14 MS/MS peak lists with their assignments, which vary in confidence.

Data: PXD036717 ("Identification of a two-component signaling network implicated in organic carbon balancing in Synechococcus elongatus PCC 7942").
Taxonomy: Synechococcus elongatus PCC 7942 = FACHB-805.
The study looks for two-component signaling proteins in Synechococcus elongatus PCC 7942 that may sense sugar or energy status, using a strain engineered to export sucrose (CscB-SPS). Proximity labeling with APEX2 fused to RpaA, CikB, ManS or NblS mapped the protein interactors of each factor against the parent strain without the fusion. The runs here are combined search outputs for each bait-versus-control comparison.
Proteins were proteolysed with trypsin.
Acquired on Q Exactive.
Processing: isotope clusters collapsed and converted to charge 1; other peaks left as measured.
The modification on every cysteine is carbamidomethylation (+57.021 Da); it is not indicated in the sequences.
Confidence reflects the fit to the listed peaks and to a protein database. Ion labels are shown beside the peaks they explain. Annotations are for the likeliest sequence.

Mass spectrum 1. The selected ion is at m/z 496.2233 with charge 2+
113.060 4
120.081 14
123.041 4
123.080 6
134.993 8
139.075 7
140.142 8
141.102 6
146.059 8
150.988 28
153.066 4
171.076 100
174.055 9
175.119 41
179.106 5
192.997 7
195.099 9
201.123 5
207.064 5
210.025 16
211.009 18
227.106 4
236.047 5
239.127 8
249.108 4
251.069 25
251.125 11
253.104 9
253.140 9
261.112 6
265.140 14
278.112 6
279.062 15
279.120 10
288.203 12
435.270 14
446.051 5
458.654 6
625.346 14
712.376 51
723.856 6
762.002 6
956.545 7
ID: unknown

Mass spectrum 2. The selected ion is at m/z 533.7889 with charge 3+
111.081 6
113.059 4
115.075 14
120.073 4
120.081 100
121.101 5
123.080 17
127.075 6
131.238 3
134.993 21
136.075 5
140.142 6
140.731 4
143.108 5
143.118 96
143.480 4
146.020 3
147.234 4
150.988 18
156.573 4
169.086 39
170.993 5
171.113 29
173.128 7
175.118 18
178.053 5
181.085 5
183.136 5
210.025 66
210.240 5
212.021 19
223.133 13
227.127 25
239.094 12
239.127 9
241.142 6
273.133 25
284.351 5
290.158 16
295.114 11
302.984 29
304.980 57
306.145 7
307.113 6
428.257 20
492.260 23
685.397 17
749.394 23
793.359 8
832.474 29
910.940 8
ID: no reliable match

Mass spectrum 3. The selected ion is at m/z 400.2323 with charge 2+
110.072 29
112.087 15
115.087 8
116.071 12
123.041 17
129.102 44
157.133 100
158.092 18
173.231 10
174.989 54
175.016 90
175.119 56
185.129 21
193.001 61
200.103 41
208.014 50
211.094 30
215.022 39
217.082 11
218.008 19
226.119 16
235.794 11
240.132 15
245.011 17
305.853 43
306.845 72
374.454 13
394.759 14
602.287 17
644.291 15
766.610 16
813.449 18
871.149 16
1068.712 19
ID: no confident match

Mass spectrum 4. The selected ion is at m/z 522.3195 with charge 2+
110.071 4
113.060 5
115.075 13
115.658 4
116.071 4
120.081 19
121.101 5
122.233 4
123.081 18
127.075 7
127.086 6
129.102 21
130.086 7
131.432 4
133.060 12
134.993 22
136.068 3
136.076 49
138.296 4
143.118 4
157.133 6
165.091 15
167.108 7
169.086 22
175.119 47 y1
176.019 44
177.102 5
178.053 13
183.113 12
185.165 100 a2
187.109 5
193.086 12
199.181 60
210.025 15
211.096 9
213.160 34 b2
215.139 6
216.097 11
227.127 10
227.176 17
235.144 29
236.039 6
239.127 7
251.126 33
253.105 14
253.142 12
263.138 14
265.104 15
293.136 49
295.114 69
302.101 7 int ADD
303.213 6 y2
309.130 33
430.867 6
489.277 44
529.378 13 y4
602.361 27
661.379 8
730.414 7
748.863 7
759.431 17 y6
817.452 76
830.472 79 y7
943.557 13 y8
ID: VLADDLLKR as its M+1 isotope - fair

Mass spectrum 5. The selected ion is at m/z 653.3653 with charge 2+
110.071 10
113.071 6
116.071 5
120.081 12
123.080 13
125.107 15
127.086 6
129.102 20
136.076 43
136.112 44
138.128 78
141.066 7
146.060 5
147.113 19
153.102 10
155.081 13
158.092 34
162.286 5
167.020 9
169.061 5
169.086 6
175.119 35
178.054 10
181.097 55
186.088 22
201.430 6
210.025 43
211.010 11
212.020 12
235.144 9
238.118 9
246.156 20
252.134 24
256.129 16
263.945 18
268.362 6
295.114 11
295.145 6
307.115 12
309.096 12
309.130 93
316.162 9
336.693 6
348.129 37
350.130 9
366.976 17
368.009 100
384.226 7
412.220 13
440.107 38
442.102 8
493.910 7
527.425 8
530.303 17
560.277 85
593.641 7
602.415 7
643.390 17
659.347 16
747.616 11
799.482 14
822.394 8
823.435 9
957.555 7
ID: no peptide assigned

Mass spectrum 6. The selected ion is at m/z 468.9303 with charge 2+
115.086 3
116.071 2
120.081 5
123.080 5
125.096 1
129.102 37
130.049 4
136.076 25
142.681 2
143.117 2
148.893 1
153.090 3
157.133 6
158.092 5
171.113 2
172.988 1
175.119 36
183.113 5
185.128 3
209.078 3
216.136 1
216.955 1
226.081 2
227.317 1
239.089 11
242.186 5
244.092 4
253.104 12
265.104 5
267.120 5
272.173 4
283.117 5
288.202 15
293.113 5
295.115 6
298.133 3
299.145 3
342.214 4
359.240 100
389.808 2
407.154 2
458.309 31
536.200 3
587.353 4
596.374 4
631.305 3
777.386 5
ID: unknown

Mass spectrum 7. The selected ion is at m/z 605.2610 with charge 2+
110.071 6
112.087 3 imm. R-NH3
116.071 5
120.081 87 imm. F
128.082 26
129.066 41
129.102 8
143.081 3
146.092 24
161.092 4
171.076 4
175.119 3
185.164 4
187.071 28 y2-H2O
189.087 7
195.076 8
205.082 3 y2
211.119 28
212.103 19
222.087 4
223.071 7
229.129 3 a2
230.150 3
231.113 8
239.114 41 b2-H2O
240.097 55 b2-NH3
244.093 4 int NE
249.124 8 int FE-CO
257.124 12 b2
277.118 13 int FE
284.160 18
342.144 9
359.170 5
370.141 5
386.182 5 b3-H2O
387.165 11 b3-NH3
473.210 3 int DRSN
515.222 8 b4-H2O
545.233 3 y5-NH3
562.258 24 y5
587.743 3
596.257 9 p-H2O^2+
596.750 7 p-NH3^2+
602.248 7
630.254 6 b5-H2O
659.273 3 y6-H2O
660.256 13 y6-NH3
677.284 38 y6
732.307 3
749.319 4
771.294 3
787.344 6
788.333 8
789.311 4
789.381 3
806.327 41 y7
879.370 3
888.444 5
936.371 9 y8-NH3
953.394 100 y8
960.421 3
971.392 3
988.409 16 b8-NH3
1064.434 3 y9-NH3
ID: QQFEDRSNEG - good
Chemical formula: C48H72N16O21 | Precursor mass error: +1.4 ppm | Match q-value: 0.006 | Source protein: Small ribosomal subunit protein uS3 (rpsC, Q31L13)

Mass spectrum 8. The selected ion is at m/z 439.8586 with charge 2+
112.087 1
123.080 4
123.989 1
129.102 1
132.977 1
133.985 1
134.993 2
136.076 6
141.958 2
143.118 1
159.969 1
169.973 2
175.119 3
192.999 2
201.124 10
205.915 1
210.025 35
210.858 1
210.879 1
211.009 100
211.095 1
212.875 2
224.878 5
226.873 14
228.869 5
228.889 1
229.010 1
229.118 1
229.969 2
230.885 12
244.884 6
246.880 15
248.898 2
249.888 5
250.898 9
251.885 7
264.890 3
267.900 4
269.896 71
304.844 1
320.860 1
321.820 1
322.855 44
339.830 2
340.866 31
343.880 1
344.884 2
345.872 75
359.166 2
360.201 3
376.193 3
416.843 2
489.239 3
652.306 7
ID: unassigned

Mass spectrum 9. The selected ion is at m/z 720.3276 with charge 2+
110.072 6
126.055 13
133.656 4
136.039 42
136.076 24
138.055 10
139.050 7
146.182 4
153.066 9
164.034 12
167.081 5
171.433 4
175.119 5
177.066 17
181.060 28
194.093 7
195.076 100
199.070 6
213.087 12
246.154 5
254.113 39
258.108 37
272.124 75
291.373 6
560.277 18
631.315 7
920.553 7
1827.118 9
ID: unassigned

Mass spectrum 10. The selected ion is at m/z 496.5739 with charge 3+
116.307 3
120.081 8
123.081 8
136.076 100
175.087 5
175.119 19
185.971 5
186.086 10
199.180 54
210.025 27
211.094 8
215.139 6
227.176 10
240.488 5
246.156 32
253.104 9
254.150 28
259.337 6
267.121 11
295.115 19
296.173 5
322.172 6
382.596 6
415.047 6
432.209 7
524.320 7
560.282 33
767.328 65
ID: not identified

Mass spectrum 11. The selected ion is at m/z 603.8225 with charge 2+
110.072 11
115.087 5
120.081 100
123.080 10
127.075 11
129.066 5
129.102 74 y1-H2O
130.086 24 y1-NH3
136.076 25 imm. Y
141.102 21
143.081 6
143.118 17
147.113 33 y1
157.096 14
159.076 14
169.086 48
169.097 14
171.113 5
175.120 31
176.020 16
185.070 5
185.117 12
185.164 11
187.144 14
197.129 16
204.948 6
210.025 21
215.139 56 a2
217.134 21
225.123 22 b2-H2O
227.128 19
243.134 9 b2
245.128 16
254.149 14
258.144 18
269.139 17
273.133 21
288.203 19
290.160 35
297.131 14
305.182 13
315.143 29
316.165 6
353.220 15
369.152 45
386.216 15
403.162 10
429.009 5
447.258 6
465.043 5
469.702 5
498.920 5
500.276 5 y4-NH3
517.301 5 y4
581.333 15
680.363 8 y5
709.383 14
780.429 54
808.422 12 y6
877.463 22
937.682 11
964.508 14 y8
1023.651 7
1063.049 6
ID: ELGVQYQEIK - good
Chemical formula: C54H87N13O18 | Precursor mass error: +1.0 ppm | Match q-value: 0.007 | Source protein: Extracellular solute-binding protein, family 3 (Synpcc7942_0246, Q31RP1)

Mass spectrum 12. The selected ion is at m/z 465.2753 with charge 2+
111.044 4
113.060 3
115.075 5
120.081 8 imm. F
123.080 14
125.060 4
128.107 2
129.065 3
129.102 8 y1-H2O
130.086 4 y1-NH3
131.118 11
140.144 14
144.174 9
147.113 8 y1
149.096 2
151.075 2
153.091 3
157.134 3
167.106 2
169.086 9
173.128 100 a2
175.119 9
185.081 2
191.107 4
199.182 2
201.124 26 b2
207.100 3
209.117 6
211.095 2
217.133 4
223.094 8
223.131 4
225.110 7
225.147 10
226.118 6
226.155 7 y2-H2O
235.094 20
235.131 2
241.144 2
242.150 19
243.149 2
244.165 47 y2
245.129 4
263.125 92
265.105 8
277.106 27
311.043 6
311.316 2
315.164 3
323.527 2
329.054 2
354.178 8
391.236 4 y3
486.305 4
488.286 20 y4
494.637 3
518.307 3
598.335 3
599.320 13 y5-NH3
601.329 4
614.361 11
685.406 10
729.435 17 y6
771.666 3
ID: SLLQPFPK - good
Chemical formula: C45H72N10O11 | Precursor mass error: -2.3 ppm | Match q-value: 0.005 | Source protein: ATP phosphoribosyltransferase regulatory subunit (hisZ, Q55267)

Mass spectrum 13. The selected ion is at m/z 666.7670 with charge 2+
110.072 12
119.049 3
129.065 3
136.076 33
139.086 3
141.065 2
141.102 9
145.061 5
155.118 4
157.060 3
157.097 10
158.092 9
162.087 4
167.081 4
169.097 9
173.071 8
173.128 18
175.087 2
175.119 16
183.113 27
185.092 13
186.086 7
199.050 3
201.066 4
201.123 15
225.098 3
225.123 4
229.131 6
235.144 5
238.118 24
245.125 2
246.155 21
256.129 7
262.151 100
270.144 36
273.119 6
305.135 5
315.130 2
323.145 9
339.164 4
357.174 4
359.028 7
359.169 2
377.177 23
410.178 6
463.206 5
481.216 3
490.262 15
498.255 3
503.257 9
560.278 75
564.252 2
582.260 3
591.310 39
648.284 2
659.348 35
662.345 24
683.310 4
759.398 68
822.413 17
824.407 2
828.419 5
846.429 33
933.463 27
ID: no reliable match

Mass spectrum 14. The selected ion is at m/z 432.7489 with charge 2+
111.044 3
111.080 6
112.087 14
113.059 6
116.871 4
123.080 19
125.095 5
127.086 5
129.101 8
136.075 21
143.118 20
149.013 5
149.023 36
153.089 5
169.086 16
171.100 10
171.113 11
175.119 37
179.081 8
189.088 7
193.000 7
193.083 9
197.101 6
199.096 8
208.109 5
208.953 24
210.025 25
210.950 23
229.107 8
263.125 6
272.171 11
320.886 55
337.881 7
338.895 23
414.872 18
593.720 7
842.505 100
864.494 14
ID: no peptide assigned